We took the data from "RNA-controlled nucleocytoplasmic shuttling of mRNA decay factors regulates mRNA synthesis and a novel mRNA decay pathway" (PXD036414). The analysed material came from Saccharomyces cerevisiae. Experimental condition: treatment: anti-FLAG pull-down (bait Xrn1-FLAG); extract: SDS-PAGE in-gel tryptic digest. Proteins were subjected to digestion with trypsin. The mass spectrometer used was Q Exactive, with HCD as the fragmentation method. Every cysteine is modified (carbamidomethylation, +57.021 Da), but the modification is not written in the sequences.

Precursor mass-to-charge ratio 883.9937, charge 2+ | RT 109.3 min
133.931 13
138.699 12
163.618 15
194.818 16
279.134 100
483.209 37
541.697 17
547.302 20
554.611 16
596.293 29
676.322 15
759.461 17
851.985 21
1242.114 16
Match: [Gln->pyro-Glu]-QIEELVEAIVLPM[Oxidation]KR 0.90
Mods: cyclisation to pyroglutamate on the N-terminus and oxidation on M13
Elemental formula: C79H135N19O24S
Theoretical neutral mass: 1765.9648 Da
Error: +4.5 ppm
Share of listed intensity explained: 36%
Bonds covered: 4 of 14
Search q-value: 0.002
Species: Saccharomyces cerevisiae
Order not fixed by the main ion series: Q1-E4, V6-I9, V10-L11, P12-R15
Fragment matches:
483.209  b4
547.302  y4
596.293  b5
759.461  y6
851.985  prec-CH4SO++